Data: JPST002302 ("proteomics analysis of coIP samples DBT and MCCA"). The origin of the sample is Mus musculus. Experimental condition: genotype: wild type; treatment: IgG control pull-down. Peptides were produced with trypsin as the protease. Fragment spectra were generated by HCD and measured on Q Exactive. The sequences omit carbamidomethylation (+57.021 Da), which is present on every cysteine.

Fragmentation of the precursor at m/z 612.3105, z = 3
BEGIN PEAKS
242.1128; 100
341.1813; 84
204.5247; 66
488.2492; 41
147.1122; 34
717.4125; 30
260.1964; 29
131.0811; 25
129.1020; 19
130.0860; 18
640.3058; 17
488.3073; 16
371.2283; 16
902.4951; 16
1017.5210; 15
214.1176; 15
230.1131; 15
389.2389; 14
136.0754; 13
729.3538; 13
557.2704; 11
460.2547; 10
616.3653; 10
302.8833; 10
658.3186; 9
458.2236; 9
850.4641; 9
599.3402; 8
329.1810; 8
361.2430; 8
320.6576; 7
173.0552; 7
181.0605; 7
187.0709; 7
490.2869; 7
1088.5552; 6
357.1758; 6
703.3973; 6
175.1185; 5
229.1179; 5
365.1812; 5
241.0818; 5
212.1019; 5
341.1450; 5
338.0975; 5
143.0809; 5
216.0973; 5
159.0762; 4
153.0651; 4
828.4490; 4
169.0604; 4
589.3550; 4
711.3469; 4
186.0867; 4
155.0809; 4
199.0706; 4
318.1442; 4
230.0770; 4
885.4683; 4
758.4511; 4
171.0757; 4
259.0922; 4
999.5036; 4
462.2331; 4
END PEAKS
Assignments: [(147.1122, "y1"), (260.1964, "y2"), (389.2389, "y3"), (488.3073, "y4"), (616.3653, "y5"), (717.4125, "y6"), (902.4951, "y8"), (1017.5210, "y9"), (1088.5552, "y10"), (242.1128, "b2"), (341.1813, "b3"), (488.2492, "b4"), (129.1020, "y1-18"), (130.0860, "y1-17"), (371.2283, "y3-18"), (599.3402, "y5-17"), (828.4490, "y7-17"), (885.4683, "y8-17"), (999.5036, "y9-18"), (557.2704, "b5-18"), (658.3186, "b6-18"), (729.3538, "b7-18"), (214.1176, "a2"), (460.2547, "a4"), (143.0809, "int AA"), (159.0762, "int AD-28"), (173.0552, "int DG"), (186.0867, "int GQ"), (187.0709, "int AD"), (212.1019, "int QT-18"), (229.1179, "int VE"), (230.1131, "int QT"), (329.1810, "int TQV"), (357.1758, "int QVE"), (458.2236, "int TQVE"), (462.2331, "int QVFS")]
Sequence: [+26.0157]-SQVFSTAADGQTQVEIK - 90%
Explained intensity: 71% | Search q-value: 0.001 | From protein: Stress-70 protein, mitochondrial (Hspa9, P38647) | Taxon: Mus musculus | Measured neutral mass: 1833.910 Da | Residues the ladder does not order: S1-Q2, S5-A7, G10-Q11